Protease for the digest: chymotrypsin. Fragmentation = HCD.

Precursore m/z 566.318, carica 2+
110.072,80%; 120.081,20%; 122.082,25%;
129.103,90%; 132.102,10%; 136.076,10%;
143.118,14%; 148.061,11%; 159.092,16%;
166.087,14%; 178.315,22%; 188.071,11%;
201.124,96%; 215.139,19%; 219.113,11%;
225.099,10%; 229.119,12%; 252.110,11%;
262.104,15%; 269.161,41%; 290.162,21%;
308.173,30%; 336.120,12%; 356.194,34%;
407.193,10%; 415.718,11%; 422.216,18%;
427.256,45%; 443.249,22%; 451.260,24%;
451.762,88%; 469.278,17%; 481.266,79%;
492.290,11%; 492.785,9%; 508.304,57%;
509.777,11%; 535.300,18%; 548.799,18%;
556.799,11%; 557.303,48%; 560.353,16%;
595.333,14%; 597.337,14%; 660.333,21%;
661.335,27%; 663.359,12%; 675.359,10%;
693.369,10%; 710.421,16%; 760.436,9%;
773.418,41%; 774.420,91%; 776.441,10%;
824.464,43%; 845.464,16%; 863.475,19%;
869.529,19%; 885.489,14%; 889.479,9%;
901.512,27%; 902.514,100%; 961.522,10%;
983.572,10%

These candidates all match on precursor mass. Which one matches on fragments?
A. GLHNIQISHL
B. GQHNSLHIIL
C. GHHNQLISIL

A = GLHNIQISHL.

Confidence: almost certain, 99%
Peak annotations:
m/z 110.07: imm. H
m/z 132.10: y1
m/z 143.12: a2
m/z 269.16: y2
m/z 290.16: b3-H2O
m/z 308.17: b3
m/z 356.19: y3
m/z 422.22: b4
m/z 469.28: y4
m/z 481.27: y8 2+
m/z 535.30: b5
m/z 597.34: y5
m/z 663.36: b6
m/z 710.42: y6
m/z 776.44: b7
m/z 824.46: y7
m/z 845.46: b8-H2O
m/z 863.48: b8
m/z 961.52: y8